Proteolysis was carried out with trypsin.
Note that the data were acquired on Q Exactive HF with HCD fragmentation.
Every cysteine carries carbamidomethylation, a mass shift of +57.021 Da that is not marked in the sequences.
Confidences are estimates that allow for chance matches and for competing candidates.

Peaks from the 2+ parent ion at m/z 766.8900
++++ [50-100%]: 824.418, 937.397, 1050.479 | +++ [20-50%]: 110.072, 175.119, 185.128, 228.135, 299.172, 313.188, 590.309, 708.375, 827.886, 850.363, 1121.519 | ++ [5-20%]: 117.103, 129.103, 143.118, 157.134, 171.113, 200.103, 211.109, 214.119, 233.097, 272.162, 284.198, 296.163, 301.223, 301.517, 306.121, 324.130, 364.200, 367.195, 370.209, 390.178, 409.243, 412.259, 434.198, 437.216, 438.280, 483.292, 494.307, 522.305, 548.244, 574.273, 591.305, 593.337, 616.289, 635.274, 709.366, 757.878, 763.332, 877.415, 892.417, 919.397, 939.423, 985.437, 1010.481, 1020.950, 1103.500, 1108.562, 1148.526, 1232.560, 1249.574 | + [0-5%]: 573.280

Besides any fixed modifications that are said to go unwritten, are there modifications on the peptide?
Negative.

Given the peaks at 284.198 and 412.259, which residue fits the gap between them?
Delta = 128.061; match: glutamine (Q) (residue mass 128.059).

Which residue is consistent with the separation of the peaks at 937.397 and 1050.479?
A gap of 113.082 fits leucine or isoleucine (L/I), residue mass 113.084.

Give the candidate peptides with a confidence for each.
LAVQALSSQSNGSDR
Assignment confidence: 99%

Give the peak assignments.
143.118 int AV-CO, 157.134 a2, 171.113 int AV, 175.119 y1, 185.128 b2, 200.103 int QA, 228.135 int VQ, 272.162 int ALS, 284.198 b3, 299.172 int AVQ, 313.188 int QAL, 370.209 int AVQA, 412.259 b4, 434.198 y4, 483.292 b5, 548.244 y5, 616.289 y12-H2O 2+, 635.274 y6, 757.878 p-H2O 2+, 763.332 y7, 850.363 y8, 937.397 y9, 1050.479 y10, 1103.500 y11-H2O, 1121.519 y11, 1232.560 y12-NH3, 1249.574 y12

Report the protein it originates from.
Proteasome subunit alpha (prcA, A0ABY6I2K3), residues 182 to 196.

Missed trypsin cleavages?
No, none.